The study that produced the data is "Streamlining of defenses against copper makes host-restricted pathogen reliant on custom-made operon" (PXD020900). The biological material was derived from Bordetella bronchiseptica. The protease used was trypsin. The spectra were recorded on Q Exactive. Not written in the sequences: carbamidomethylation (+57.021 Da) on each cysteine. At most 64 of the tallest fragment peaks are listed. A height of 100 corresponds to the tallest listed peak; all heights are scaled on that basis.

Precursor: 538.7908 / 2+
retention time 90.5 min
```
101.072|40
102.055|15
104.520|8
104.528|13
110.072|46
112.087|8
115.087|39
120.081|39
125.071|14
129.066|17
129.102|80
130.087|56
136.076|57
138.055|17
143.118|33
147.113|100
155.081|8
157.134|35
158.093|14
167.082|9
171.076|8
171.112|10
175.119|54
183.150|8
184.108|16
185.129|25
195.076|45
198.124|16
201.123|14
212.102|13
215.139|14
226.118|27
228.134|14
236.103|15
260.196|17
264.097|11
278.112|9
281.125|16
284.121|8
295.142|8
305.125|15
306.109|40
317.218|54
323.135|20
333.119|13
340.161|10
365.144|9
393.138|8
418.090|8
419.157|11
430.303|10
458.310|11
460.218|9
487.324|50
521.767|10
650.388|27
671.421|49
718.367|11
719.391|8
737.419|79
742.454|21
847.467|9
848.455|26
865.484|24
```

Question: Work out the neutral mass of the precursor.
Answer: It is 1075.567 Da, since (m/z − 1.00728) × 2 gives that value.

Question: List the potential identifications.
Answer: NPQSYGIGIK
Probability: 0.99

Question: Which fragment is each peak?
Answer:
y1	147.11
y2	260.20
y3	317.22
y4	430.30
y5	487.32
y6	650.39
y7	737.42
y8	865.48
b2	212.10
b3	340.16
y1-H2O	129.10
y1-NH3	130.09
y8-H2O	847.47
y8-NH3	848.46
b2-NH3	195.08
b3-NH3	323.14
a2	184.11
int(GI-CO)	143.12
int(GI)	171.11
int(PQ-CO)	198.12
int(PQ)	226.12
int(GIG)	228.13
imm(Q)	101.07
imm(Y)	136.08

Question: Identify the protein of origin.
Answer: Electron transfer flavoprotein-ubiquinone oxidoreductase (L490_3493, A0ABR4RJ61), residues 208 to 217.